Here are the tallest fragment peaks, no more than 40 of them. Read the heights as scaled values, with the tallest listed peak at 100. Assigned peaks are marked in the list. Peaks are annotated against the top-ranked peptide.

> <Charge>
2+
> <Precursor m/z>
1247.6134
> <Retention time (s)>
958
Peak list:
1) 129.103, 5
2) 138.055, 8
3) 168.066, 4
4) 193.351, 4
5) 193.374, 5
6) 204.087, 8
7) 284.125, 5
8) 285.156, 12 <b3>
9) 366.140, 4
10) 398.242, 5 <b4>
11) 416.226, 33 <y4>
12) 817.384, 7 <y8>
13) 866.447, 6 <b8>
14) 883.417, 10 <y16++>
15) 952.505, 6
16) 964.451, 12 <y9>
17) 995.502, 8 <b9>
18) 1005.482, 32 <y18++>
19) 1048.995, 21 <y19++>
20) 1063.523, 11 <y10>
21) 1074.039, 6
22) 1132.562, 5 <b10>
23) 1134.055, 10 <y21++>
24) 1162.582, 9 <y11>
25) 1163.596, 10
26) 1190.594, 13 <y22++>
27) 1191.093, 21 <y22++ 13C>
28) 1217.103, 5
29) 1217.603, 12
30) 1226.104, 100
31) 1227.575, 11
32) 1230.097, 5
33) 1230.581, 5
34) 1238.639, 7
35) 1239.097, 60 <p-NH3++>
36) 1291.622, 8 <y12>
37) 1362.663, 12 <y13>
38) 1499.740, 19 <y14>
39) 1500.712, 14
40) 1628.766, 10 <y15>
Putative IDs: {"(carb)-ALGISPFHEHAEVVFTANDSGPR": "almost certain, 99%"}
Molecular formula: C110H164N32O35 | Share of listed intensity explained: 59% | Cleavages seen: 15 of 22

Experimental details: Sample from Homo sapiens. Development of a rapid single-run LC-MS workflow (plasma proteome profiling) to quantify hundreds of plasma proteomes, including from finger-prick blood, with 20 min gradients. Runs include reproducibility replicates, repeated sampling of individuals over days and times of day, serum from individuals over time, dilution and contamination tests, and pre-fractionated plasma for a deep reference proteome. Digestion: trypsin. Fragmentation = HCD.